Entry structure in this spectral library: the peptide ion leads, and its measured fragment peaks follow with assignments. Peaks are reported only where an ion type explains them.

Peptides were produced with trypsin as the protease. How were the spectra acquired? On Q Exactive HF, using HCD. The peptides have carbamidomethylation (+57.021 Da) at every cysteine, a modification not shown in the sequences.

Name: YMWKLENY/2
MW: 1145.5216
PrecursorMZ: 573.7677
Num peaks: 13
136.0757 999 Imm-Y
159.0915 186 Imm-W
182.0809 149 y1
267.1159 679 a2
279.0966 62 y2-NH3
295.1111 65 b2
296.1204 58 y2
315.1806 240 internal WK
418.2081 45 y6-NH3 2+
428.2645 69 internal WKL
666.3467 135 y5
852.4222 397 y6
983.4500 52 y7
Estimated confidence: near certain, 99%

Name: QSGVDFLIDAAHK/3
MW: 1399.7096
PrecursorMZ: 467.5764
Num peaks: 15
101.0719 115 a1
110.0714 161 Imm-H
120.0811 803 Imm-F
129.1023 236 y1-H2O
147.1127 189 y1
266.1614 195 y2-H2O
284.1734 196 y2
395.1711 113 internal DAAH
426.2470 256 y4
469.2061 416 b5-H2O
470.1937 173 b5-NH3
487.2154 140 b5
541.2700 999 y5
616.2737 518 b6-H2O
654.3580 691 y6
Estimated confidence: near certain, 99%

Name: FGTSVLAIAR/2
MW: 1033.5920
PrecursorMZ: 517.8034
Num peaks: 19
120.0809 779 Imm-F
157.1337 224 internal LA-CO
175.1190 145 y1
177.1020 154 a2
185.1285 40 internal LA
205.0969 275 b2
246.1551 82 y2
306.1450 154 b3
359.2385 154 y3
375.1671 72 b4-H2O
406.7539 82 y8-H2O 2+
430.2772 456 y4
435.2604 64 y9-H2O 2+
474.2380 126 b5-H2O
543.3606 999 y5
642.4260 476 y6
729.4659 519 y7
830.5042 174 y8
887.5325 331 y9
Estimated confidence: near certain, 99%

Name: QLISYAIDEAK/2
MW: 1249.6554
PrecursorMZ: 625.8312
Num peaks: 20
129.1024 200 y1-H2O
136.0758 528 Imm-Y
147.1123 413 y1
207.1124 236 internal YA-CO
214.1555 926 a2
218.1494 188 y2
224.1388 544 b2-H2O
225.1235 128 b2-NH3
235.1068 136 internal YA
242.1491 544 b2
338.2065 170 b3-NH3
347.1946 127 y3
355.2343 231 b3
462.2192 504 y4
575.3097 197 y5
616.8296 814 precursor-H2O 2+
646.3400 788 y6
809.4081 377 y7
896.4337 999 y8
1009.5143 809 y9
Estimated confidence: very likely, 90%